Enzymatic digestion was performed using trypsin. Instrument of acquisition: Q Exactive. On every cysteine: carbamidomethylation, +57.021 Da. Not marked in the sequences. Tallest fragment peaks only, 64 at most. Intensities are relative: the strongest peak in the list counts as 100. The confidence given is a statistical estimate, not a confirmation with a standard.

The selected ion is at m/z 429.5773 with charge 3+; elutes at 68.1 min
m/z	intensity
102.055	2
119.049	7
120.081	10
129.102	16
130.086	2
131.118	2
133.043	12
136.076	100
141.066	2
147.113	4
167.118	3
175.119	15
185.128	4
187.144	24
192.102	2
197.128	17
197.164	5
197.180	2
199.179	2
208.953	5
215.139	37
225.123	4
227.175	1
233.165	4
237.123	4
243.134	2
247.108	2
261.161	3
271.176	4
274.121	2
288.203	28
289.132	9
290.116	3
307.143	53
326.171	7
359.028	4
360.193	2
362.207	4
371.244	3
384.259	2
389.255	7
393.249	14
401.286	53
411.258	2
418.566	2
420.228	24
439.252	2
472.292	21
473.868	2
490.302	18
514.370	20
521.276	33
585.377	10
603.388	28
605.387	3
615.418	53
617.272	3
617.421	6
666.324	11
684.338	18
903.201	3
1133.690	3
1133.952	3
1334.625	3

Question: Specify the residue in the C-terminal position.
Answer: K, that is, lysine.

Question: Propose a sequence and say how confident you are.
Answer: KFITLYTLCK, probability 99%

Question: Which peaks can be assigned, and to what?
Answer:
mz,ion
120.08,Imm-F
129.10,y1-H2O
130.09,y1-NH3
133.04,Imm-C(cam)
136.08,Imm-Y
147.11,y1
187.14,int. IT-CO
197.13,int. IT-H2O
215.14,int. IT
233.17,int. FI-CO
261.16,int. FI
274.12,int. LC
289.13,y2-H2O
290.12,y2-NH3
307.14,y2
362.21,int. FIT
371.24,b3-H2O
389.26,b3
420.23,y3
472.29,b4-H2O
490.30,b4
521.28,y4
585.38,b5-H2O
603.39,b5
666.32,y5-H2O
684.34,y5